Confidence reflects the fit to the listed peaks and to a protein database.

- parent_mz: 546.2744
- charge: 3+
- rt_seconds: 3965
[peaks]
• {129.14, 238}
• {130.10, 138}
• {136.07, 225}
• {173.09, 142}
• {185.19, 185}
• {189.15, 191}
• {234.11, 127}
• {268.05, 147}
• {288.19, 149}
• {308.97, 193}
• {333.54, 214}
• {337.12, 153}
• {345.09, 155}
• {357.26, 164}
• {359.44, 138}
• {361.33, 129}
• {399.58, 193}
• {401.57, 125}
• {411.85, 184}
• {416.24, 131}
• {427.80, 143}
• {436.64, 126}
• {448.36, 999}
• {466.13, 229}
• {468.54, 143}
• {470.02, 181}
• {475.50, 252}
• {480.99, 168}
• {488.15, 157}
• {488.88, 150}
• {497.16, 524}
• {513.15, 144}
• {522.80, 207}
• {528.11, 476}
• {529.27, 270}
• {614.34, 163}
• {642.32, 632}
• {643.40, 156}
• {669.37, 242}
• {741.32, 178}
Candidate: TSRAPEVEAS(+79.97)PVVSK 0.99
Modifications: phosphorylation on S10
Chemical formula: C66H114N19O27P
Calculated monoisotopic mass: 1635.7869 Da
Intensity explained: 38%
Backbone bonds with an ion: 7 of 14
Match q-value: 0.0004
Protein: DNA repair protein XRS2 (XRS2, P33301)
Protein positions: 340-354
Species: Saccharomyces cerevisiae
Peak assignments: 129.14 is y1-H2O, 173.09 is b3++, 189.15 is b2, 234.11 is y2, 345.09 is b3, 416.24 is b4, 448.36 is y8++, 513.15 is b5, 642.32 is b6, 643.40 is b6 13C, 669.37 is y7-H3PO4, 741.32 is b7

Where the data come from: Sample source (organism): Saccharomyces cerevisiae. Protein digestion was performed with trypsin. Spectra were acquired on Orbitrap Fusion Lumos. Expect fragment mass errors of up to 0.5 m/z.